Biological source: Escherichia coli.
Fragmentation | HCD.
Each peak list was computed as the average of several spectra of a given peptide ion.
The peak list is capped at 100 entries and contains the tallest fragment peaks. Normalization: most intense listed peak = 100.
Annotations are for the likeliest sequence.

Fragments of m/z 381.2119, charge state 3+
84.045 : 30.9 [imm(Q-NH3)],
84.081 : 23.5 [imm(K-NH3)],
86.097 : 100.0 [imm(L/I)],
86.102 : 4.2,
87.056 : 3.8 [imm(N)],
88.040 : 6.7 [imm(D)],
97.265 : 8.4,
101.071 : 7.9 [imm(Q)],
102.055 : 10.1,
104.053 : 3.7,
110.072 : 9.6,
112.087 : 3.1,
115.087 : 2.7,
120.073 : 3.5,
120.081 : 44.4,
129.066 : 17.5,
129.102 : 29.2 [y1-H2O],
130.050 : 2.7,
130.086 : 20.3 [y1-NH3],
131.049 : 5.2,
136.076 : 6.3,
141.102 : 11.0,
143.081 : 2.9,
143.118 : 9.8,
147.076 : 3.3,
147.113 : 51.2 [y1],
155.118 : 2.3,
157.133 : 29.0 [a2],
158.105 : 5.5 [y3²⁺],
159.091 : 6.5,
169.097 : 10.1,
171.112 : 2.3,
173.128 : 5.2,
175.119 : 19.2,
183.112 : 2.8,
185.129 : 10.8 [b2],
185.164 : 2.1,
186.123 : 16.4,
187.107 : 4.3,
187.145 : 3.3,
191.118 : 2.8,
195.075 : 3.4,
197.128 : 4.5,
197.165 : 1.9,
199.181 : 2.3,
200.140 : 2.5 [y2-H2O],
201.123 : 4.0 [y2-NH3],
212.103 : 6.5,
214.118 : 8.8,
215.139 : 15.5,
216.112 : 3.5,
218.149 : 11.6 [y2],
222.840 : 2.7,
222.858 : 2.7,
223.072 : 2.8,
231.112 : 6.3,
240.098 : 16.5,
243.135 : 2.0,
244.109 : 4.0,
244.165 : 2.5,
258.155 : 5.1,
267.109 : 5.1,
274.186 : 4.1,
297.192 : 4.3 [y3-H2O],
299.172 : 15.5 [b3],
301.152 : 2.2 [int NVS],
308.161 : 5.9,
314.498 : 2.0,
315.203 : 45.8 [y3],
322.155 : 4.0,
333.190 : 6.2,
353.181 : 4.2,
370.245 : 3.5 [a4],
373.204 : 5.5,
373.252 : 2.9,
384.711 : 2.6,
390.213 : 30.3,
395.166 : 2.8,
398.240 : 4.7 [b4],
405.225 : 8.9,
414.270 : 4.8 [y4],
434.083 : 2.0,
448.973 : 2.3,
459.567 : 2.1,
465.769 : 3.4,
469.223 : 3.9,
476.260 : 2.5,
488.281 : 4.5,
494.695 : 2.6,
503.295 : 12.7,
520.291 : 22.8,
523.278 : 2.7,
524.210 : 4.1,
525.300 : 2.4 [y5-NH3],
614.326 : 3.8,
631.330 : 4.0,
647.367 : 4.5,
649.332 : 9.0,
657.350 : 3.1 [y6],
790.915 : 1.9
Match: AINVSDQVPAK
Reliability: very strong
Competing matches: -
Molecular formula: C49H84N14O17 | Intensity explained: 46% | Protein match: Bifunctional chorismate mutase/prephenate dehydratase (pheA, P0A9J8) | Protein positions: 287-297 | Stretches of unproven order: A1-I2, D6-Q7